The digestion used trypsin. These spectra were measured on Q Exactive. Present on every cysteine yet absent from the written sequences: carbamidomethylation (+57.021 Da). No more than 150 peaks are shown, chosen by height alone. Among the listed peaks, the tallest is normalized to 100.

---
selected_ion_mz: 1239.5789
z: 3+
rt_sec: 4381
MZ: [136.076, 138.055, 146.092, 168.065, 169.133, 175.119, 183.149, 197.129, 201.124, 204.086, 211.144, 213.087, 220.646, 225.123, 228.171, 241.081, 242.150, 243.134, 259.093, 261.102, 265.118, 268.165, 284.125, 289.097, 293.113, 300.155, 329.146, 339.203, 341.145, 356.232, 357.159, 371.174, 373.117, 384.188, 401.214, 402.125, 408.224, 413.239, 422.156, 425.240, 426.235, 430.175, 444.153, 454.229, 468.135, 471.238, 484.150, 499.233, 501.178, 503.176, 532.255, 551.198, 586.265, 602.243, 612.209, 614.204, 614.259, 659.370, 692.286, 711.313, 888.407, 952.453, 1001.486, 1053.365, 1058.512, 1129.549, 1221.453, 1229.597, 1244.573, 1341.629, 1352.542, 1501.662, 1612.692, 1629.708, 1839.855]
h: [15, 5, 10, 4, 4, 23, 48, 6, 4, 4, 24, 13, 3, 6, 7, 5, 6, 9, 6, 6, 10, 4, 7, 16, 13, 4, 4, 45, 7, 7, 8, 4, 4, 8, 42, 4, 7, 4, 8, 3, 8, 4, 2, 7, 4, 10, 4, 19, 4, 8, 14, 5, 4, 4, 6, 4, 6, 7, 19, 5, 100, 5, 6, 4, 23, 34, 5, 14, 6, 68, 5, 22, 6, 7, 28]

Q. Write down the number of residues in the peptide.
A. Peptide length = 33 residues.

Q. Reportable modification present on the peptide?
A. None.

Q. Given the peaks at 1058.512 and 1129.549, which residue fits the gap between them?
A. It works out to 71.037, which fits alanine (A) (residue mass 71.037).

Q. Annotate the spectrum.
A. 175.119 y1 +R, 401.214 y3 +PE, 532.255 y4 +M, 692.286 y5 +C, 888.407 y7 +PV, 1001.486 y8 +L, 1058.512 y9 +G, 1129.549 y10 +A, 1244.573 y11 +D, 1341.629 y12 +P, 1501.662 y13 +C, 1629.708 y14 +Q, 1839.855 y16 +PI, 293.113 b2 +YE, 422.156 b3 +E, 551.198 b4 +E, 1053.365 b9, 1352.542 b12 +VSL, 384.188 y3-NH3, 1612.692 y14-NH3, 1221.453 b11-H2O, 265.118 a2, 169.133 internal PV-CO, 183.149 internal LP-CO, 197.129 internal PV, 201.124 internal SL, 211.144 internal LP, 213.087 internal PD, 225.123 internal LE-H2O, 241.081 internal EE-H2O, 242.150 internal IQ, 243.134 internal LE, 259.093 internal EE, 261.102 internal QC-CO, 268.165 internal GLP, 284.125 internal PDA, 289.097 internal QC, 300.155 internal ELG, 329.146 internal NDV, 339.203 internal PIQ, 341.145 internal PDAG, 357.159 internal PVC, 373.117 internal CPD, 402.125 internal GDND, 413.239 internal LELG, 444.153 internal CPDA, 454.229 internal PDAGL, 499.233 internal PIQC, 501.178 internal QCPD, 711.313 internal PIQCPD, 136.076 immonium Y

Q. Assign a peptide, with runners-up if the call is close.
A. YEEETGDNDVSLLELGLPIQCPDAGLPVCMPER (0.99)

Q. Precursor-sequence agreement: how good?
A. That is an error of +2.5 ppm, since the calculated m/z is 1239.5758.

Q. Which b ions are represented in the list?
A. b2, b3, b4, b9 and b12.

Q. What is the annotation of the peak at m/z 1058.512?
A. That's y9 at m/z 1058.512, in other words the last 9 residues (GLPVCMPER), charge 1+.